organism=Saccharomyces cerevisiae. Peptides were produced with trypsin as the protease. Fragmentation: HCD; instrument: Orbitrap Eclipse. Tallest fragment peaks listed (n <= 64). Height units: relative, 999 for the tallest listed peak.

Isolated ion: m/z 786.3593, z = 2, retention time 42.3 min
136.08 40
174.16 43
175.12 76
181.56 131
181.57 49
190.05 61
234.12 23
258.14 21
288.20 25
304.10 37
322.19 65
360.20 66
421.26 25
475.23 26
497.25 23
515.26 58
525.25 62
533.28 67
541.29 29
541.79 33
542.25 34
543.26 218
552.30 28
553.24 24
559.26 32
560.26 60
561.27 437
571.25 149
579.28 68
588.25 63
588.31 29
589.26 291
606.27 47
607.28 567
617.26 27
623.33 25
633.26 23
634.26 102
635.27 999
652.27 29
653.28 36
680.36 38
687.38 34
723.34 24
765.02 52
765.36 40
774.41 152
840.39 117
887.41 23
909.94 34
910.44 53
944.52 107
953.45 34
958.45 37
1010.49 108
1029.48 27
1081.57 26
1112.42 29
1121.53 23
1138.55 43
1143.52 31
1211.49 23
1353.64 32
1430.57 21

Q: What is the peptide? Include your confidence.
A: MSGGTQK[+42.0106]C[+57.0215]QMVFR - 90%

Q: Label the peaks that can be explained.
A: 175.12: y1, 322.19: y2, 421.26: y3, 552.30: y4, 680.36: y5, 840.39: y6, 1010.49: y7, 1138.55: y8, 1353.64: y11, 1121.53: y8-NH3, 561.27: y8-NH3^2, 617.26: b11-NH3^2

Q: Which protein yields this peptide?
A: Pyruvate dehydrogenase E1 component subunit beta, mitochondrial (PDB1, P32473), residues 139 to 151.